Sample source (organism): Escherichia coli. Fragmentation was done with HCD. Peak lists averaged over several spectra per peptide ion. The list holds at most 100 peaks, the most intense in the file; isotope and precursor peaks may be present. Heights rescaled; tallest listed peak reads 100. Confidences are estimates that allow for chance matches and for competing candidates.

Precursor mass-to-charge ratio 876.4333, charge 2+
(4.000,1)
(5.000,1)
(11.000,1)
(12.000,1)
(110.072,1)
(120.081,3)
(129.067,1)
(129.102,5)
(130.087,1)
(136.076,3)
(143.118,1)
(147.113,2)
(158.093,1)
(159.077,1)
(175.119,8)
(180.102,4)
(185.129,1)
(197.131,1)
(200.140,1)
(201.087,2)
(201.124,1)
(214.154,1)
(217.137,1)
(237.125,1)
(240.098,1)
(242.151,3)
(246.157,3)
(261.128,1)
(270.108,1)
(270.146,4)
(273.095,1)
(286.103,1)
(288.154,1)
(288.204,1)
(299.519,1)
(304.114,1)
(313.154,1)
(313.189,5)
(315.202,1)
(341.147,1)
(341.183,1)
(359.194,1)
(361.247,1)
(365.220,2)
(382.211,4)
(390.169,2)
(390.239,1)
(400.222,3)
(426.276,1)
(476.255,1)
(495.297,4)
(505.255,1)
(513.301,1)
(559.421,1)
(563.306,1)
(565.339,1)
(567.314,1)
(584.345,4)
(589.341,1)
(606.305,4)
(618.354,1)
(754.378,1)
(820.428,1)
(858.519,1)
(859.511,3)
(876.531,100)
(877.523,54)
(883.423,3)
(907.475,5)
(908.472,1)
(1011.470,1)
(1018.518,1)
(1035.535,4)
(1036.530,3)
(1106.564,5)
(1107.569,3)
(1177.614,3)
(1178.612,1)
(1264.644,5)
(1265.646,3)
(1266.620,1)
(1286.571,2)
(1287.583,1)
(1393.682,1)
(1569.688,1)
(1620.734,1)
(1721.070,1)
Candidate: SSIAESAAQSTITMQAR, very strong
Modifications: none; Chemical formula: C70H122N22O28S; Monoisotopic mass: 1750.8520 Da; Backbone bonds with an ion: 12 of 16; Source protein: PEP-dependent dihydroxyacetone kinase, ADP-binding subunit DhaL (dhaL, P76014); Position in protein: 159-175; Stretches of unproven order: S1-I3, T11-I12, M14-Q15
Annotated peaks: y1+ 175.119; y2+ 246.157; y4+ 505.255; y5+ 606.305; y7+ 820.428; y8+ 907.475; y9+ 1035.535; y10+ 1106.564; y11+ 1177.614; y12+ 1264.644; y13+ 1393.682; b3+ 288.154; b4+ 359.194; y1-NH3+ 158.093; y9-NH3+ 1018.518; b3-H2O+ 270.146; b4-H2O+ 341.183; y8+ iso1 908.472; y9+ iso1 1036.530; y10+ iso1 1107.569; y11+ iso1 1178.612; y12+ iso1 1265.646